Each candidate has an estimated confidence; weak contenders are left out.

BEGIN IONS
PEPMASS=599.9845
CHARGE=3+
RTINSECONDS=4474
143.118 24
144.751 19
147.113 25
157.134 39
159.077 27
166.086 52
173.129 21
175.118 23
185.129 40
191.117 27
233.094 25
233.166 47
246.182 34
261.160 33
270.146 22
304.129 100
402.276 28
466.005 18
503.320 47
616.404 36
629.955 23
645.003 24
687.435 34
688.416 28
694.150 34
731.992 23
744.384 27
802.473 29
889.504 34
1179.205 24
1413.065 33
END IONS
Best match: IFASQASGFSDALTGVVK
Estimated confidence: near certain, 99%
Other possibilities: -
Modifications: none
Intensity explained: 37%
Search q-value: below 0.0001
Precursor neutral mass: 1796.932 Da
Order taken from the database: I1-F2, A3-F9
Annotated peaks: 503.320: y5, 233.166: a2, 616.404: y6, 889.504: y9, 687.435: y7, 246.182: y2, 261.160: b2, 802.473: y8, 402.276: y4, 147.113: y1, 173.129: y3++

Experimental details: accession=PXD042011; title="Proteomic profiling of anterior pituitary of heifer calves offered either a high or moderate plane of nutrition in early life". organism=Bos taurus. Recorded for this sample: material: anterior pituitary; time: 21 weeks of age. Peptides were generated by digestion with trypsin. Note that the data were acquired on Q Exactive HF with HCD fragmentation.